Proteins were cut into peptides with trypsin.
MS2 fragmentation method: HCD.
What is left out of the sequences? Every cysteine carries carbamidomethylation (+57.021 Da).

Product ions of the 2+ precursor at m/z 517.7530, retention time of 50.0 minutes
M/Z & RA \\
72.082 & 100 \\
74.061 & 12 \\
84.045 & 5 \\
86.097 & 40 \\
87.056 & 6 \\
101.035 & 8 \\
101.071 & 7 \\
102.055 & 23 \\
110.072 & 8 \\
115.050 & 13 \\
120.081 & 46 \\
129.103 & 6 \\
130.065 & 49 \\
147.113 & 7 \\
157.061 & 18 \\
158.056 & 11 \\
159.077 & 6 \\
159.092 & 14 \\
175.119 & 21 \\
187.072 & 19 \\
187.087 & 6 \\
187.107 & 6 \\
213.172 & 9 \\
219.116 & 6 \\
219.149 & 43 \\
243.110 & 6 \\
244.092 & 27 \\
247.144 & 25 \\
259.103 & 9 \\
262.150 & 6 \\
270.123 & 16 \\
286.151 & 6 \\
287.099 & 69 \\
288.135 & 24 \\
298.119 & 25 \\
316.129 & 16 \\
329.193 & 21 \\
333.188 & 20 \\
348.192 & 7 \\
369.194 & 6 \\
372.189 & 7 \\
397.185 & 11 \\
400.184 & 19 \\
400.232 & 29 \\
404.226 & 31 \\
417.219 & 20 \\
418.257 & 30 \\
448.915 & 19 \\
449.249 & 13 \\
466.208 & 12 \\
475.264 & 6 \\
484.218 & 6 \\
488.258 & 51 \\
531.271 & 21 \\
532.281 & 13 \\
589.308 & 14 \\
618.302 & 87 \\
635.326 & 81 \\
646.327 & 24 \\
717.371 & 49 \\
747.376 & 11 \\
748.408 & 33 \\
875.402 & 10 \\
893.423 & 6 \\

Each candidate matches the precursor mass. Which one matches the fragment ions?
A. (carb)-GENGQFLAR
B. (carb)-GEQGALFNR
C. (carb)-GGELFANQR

Answer: C
Matches (b and y ions) = 2 for A, 2 for B and 9 for C.

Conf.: very strong, 99%
Assignments: {"y5-NH3": 618.30, "y5": 635.33, "b3": 287.10, "y4": 488.26, "imm F": 120.08, "imm L/I": 86.10, "y6": 748.41, "imm E": 102.06, "y1": 175.12, "y3": 417.22, "b4": 400.18, "b2": 158.06, "a3": 259.10, "b1": 101.04, "a4": 372.19, "imm Q": 101.07, "y2-NH3": 286.15, "imm N": 87.06, "imm E-H2O": 84.05}